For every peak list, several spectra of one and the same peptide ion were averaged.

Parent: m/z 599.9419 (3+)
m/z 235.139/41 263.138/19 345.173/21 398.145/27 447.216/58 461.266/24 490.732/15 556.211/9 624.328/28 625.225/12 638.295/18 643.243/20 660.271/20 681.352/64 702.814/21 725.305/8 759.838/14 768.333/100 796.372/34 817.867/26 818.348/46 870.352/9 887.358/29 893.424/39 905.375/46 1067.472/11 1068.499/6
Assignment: YVMEHASSPDGYVQSK - very strong
Modifications: none
Calculated monoisotopic mass: 1796.8039 Da
Share of listed intensity explained: 88%
Cleavages seen: 11 of 15
What each peak is:
235.139  a2
263.138  b2
345.173  y3-NH3
398.145  internal MEH
447.216  y8++
461.266  y4
490.732  y9++
624.328  y5
638.295  y12++
660.271  b5
681.352  y6
702.814  y13++
768.333  y14++
796.372  y7
817.867  y15++
818.348  b7
887.358  b8-H2O
893.424  y8
905.375  b8

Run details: The sample was taken from Zea mays. Ions fragmented via CID.